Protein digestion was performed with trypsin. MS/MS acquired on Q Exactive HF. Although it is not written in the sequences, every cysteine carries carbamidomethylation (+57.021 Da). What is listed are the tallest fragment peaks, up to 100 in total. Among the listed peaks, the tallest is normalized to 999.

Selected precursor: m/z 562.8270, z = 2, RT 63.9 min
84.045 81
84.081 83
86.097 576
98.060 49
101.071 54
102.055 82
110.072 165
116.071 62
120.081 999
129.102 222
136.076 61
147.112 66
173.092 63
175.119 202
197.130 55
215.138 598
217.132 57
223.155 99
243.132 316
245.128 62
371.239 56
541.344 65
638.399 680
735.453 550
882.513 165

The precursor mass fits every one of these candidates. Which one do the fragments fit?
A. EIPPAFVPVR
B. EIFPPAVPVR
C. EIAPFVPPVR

B fits best.

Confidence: high
Matched peaks: 84.045 [imm. E-H2O], 86.097 [imm. L/I], 102.055 [a1], 120.081 [imm. F], 175.119 [y1], 197.130 [internal VP], 215.138 [a2], 217.132 [internal FP-CO], 243.132 [b2], 245.128 [internal FP], 371.239 [y3], 541.344 [y5], 638.399 [y6], 735.453 [y7], 882.513 [y8]